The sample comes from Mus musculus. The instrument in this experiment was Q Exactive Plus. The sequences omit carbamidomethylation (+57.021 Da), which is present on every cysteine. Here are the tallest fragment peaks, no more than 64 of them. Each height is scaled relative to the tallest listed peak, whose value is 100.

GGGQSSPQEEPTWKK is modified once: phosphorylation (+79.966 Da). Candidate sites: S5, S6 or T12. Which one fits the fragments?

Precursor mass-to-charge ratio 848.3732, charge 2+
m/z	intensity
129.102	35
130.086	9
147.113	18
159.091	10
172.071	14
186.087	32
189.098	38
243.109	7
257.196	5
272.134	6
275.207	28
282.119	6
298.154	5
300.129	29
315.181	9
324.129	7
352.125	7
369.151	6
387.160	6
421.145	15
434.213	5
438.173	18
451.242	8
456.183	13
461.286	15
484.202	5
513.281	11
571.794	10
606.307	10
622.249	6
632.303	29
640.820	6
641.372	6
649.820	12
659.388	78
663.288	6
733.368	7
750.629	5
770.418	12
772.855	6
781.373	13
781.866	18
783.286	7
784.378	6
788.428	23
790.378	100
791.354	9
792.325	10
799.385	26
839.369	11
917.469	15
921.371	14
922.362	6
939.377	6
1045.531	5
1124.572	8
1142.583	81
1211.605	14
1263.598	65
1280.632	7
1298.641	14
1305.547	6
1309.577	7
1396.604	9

S6 bears the modification, and the peptide is GGGQSS[Phospho]PQEEPTWKK. Looking at b5 at 387.160 and y10 at 1309.577, the match is with S6, not with S5. The evidence from y5 at 659.388, y6 at 788.428 and y9 at 1142.583 fits S6 and not T12.

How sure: almost certain, 99%
Peaks accounted for:
- y1-H2O, 129.10
- y1-NH3, 130.09
- y1, 147.11
- imm. W, 159.09
- b3, 172.07
- internal GQ, 186.09
- internal GGQ, 243.11
- y2-H2O, 257.20
- a4, 272.13
- y2, 275.21
- b4-H2O, 282.12
- b4, 300.13
- internal WK, 315.18
- b5-H2O, 369.15
- b5, 387.16
- b6-H3PO4, 456.18
- y3, 461.29
- internal PQEE, 484.20
- internal PTWK, 513.28
- y9++, 571.79
- y10-H3PO4++, 606.31
- y5-H2O, 641.37
- y11-H3PO4++, 649.82
- y5, 659.39
- y6-H2O, 770.42
- y6, 788.43
- y13++, 791.35
- prec-H3PO4++, 799.39
- prec-H2O++, 839.37
- y7, 917.47
- b10-H3PO4, 939.38
- y8, 1045.53
- y9-H2O, 1124.57
- y9, 1142.58
- y10-H3PO4, 1211.61
- y11-H3PO4, 1298.64
- y10, 1309.58
- y11, 1396.60